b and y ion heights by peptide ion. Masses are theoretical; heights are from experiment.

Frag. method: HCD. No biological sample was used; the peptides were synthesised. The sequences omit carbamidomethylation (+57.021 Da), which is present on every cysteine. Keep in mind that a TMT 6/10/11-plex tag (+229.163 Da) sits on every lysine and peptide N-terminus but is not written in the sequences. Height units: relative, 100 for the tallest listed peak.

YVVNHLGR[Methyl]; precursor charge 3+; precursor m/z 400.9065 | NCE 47
189.135 43 y1
246.156 47 y2
248.653 4 y4++
359.240 33 y3
393.234 100 b1
492.302 32 b2
496.299 3 y4
591.370 6 b3
610.342 1 y5
705.413 2 b4

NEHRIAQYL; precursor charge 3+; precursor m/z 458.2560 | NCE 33
132.102 16 y1
295.165 7 y2
344.213 2 b1
383.712 10 b4++
440.254 4 b5++
473.256 5 b2
475.772 23 b6++
539.801 100 b7++
607.345 33 y5
621.333 18 b8++
1078.595 1 b7

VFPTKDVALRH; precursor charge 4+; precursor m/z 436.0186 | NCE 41
156.077 30 y1
248.653 2 y4++
312.178 5 y2
329.239 92 b1
425.262 12 y3
476.307 100 b2
496.299 35 y4
516.336 10 b5++
534.330 5 y7++
573.850 23 b6++
584.854 3 y8++
595.367 10 y5
633.380 1 y9++
674.407 2 b4
710.394 8 y6
715.445 1 b9++

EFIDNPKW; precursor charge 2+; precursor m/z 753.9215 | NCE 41
205.097 4 y1
359.213 74 b1
506.281 61 b2
562.355 9 y2
619.365 20 b3
651.877 5 b7++
659.408 73 y3
734.392 100 b4
773.451 32 y4
848.435 38 b5
888.478 13 y5
945.488 6 b6
1001.562 6 y6
1148.630 9 y7

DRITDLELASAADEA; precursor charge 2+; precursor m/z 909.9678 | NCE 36
219.098 4 y2
334.124 4 y3
345.197 10 b1
476.199 1 y5
501.298 7 b2
536.795 98 b7++
593.337 85 b8++
614.382 2 b3
628.856 100 b9++
672.372 82 b10++
707.891 31 b11++
715.430 2 b4
743.409 15 b12++
800.923 67 b13++
830.457 39 b5
865.444 11 b14++
943.541 6 b6
1072.584 37 b7
1185.668 14 b8
1256.705 13 b9
1343.737 7 b10
1414.774 3 b11
1485.811 2 b12
1600.838 2 b13

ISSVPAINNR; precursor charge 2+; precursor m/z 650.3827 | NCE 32
175.119 41 y1
289.162 6 y2
343.254 71 b1
403.205 7 y3
430.286 22 b2
516.289 4 y4
517.318 42 b3
587.326 3 y5
616.387 100 b4
684.379 80 y6
713.440 3 b5
783.447 14 y7
784.477 40 b6
870.479 18 y8
897.561 18 b7
957.511 83 y9
1011.604 8 b8
1125.646 12 b9

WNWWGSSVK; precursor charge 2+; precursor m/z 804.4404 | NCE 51
376.276 62 y1
416.250 100 b1
475.344 15 y2
530.292 89 b2
562.376 9 y3
649.408 5 y4
706.430 9 y5
716.372 10 b3
892.509 2 y6
902.451 1 b4
959.473 2 b5

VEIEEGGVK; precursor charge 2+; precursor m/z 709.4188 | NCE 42
329.239 59 b1
376.276 52 y1
458.281 100 b2
475.344 9 y2
532.366 16 y3
571.365 22 b3
589.387 30 y4
700.408 22 b4
718.430 14 y5
829.450 14 b5
847.472 13 y6
943.493 14 b7
960.556 11 y7

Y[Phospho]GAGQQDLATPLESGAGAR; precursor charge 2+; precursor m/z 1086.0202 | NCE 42
175.119 71 y1
246.156 9 y2
303.178 18 y3
374.215 15 y4
431.236 31 y5
473.200 78 b1
518.268 100 y6
530.221 47 b2
601.258 49 b3
647.311 18 y7
658.280 32 b4
760.395 7 y8
786.339 40 b5
857.448 79 y9
914.397 19 b6
958.495 15 y10
1029.424 62 b7
1142.616 66 y12
1213.545 9 b9
1257.643 9 y13
1385.702 7 y14
1570.782 7 y16
1641.819 3 y17
1698.841 6 y18

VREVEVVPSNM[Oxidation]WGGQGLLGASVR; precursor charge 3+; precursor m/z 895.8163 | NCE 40
175.119 46 y1
243.174 3 b2++
274.187 7 y2
307.695 9 b3++
329.239 8 b1
357.229 4 b4++
361.219 12 y3
421.750 100 b5++
432.257 8 y4
471.285 45 b6++
485.340 9 b2
489.278 37 y5
520.819 38 b7++
569.345 10 b8++
602.362 30 y6
612.861 10 b9++
614.382 7 b3
669.883 15 b10++
713.451 7 b4
715.446 9 y7
743.400 3 b11++
772.468 39 y8
842.493 99 b5
900.526 11 y9
941.562 60 b6
957.548 28 y10
1014.569 77 y11
1040.630 46 b7
1200.648 28 y12
1224.715 3 b9
1338.758 10 b10
1485.793 3 b11